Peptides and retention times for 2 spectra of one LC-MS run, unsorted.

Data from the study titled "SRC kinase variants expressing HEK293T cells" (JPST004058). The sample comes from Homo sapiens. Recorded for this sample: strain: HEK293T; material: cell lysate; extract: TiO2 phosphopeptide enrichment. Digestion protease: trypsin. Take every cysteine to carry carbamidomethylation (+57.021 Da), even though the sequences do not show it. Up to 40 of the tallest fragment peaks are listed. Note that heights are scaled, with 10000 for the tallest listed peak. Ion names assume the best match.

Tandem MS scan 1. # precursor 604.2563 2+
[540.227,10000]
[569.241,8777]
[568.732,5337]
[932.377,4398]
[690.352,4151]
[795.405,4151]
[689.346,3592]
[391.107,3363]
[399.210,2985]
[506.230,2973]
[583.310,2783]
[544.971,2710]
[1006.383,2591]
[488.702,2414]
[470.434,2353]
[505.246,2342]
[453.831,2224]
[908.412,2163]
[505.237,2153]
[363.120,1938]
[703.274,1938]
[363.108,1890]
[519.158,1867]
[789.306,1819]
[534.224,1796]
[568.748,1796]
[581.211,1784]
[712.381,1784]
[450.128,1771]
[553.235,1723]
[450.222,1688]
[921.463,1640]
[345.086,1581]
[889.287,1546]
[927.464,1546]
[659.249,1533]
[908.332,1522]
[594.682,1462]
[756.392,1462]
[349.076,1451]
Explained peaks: y7 at 689.346; y8 +Y[Phospho] at 932.377; y9²⁺ +F at 540.227; y10²⁺ +G at 568.732; b4 at 519.158; b6 +AL at 703.274
Top candidate: AGFY[Phospho]ALGEGDK
Match probability: 99%
RT: 30.7 min

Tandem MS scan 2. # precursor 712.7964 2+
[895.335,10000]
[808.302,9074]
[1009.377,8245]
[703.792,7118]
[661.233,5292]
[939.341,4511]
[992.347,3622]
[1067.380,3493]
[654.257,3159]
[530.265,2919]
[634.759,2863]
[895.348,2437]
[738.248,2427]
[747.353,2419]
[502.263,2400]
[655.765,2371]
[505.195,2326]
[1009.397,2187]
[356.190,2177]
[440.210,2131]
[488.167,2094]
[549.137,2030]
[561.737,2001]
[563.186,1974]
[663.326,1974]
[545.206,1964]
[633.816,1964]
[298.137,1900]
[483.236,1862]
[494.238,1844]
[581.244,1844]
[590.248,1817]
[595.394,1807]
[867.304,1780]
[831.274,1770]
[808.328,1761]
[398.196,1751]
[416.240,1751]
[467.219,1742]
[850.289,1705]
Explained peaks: y4 at 661.233; y5 +F at 808.302; y6 +S at 895.335; y7 +N at 1009.377; y7²⁺ at 505.195; y8²⁺ +L at 561.737; y9²⁺ +G at 590.248; b6 at 530.265; y7-NH3 at 992.347; y9-H2O²⁺ at 581.244; a6 at 502.263; precursor-H2O²⁺ at 703.792
Top candidate: TGSGLNSFY[Phospho]DQR
Match probability: 99%
RT: 25.8 min